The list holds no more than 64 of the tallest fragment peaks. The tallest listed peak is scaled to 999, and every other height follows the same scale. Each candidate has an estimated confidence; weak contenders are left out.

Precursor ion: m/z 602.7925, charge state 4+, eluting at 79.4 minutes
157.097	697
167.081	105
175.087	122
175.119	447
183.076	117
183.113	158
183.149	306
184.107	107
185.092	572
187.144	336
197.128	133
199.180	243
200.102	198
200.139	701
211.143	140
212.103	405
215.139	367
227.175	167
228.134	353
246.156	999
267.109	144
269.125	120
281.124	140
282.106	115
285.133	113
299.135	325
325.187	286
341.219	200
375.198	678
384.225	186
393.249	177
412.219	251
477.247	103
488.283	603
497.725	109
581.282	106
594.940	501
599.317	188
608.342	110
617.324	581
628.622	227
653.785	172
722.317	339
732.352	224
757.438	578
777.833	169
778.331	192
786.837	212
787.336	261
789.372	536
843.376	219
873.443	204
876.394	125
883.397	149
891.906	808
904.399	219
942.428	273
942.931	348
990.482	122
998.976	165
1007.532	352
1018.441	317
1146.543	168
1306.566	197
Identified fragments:
y2	246.16
y15++	891.91
internal NL-CO	200.14
a2	157.10
y3	375.20
y4	488.28
y5	617.32
b2	185.09
y7	789.37
y15+++	594.94
y1	175.12
internal PN	212.10
internal LT	215.14
internal NL	228.13
y16++ iso1	942.93
y12++	722.32
internal LT-CO	187.14
b3	299.14
y9	1018.44
internal PI-CO	183.15
internal PNL	325.19
y16++	942.43
y13++ iso1	787.34
b4	412.22
internal LL-CO	199.18
y16+++	628.62
y6	732.35
y8	904.40
y14++	843.38
y13++	786.84
internal NLL	341.22
y11	1306.57
y13-NH3++	778.33
y5-H2O	599.32
a4	384.23
y11++	653.79
y13-H2O++	777.83
y10	1146.54
internal LL	227.18
y17++	998.98
y15-NH3++	883.40
internal EH	267.11
internal PI	211.14
b3-H2O	281.12
internal LT-H2O	197.13
b3-NH3	282.11
b6-H2O	608.34
internal PN-CO	184.11
b2-H2O	167.08
internal PIEH	477.25
Candidates, best first:
1. SPNLLTPIEHC(cam)KNDGDELEAR [confident, 99%]
Calculated mass: 2407.1438 Da
Error: -1.2 ppm
Share of listed intensity explained: 86%
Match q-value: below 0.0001
Residues the ladder does not order: S1-P2

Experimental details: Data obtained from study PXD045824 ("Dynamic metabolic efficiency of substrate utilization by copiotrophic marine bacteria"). Species in the dataset: Alteromonas macleodii and Ruegeria pomeroyi DSS-3. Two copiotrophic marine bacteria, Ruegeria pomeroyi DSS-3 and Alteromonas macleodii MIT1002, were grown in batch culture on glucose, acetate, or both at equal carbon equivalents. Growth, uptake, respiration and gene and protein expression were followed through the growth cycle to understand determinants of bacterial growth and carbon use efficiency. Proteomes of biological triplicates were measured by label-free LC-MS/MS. Recorded for this sample: strain: DSS-3; material: cells; medium: acetate. Proteins were cut into peptides with trypsin. MS/MS acquired on Orbitrap Fusion.